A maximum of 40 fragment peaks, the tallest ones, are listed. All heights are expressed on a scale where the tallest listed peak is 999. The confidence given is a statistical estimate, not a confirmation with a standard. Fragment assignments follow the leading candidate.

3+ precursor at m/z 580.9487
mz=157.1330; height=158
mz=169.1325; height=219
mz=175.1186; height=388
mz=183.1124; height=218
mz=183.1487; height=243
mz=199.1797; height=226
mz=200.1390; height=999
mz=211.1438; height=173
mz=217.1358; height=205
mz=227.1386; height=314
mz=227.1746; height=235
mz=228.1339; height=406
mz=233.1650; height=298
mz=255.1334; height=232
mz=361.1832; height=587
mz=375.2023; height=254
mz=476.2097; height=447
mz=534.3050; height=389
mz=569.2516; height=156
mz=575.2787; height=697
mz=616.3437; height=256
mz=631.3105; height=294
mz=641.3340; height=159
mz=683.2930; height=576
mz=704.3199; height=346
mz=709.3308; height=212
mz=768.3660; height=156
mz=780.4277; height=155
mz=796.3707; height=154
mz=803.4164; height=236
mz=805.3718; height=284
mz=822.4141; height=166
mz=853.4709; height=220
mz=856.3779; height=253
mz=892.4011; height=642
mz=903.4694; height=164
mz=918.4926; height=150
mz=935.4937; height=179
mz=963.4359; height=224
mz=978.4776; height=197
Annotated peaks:
y_1 175.1186
y_4 569.2516
y_5 683.2930
y_6 796.3707
b_2 211.1438
b_6 631.3105
y_7-H2O 892.4011
a_2 183.1487
prec-NH3^3 575.2787
Proposed peptide: PLYGAELSNLNC[Carbamidomethyl]FSR 90%
Monoisotopic mass: 1739.8301 Da
Precursor error: -3.3 ppm
Protein match: Neuronal acetylcholine receptor subunit alpha-3 (CHRNA3, P32297)
Protein's organism: Homo sapiens
Neutral mass: 1739.824 Da
Order not shown by the fragments: P1-L2, Y3-E6, L7-N9, C12-S14

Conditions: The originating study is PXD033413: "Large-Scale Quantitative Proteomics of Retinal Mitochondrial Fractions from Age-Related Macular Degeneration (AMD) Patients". Species: Homo sapiens. Sample details: material: retinal pigment epithelium, organelle-enriched fraction; clinical group: early AMD (Minnesota Grading System stage 2). The peptides result from digestion with trypsin. Which instrument? Orbitrap Fusion Lumos.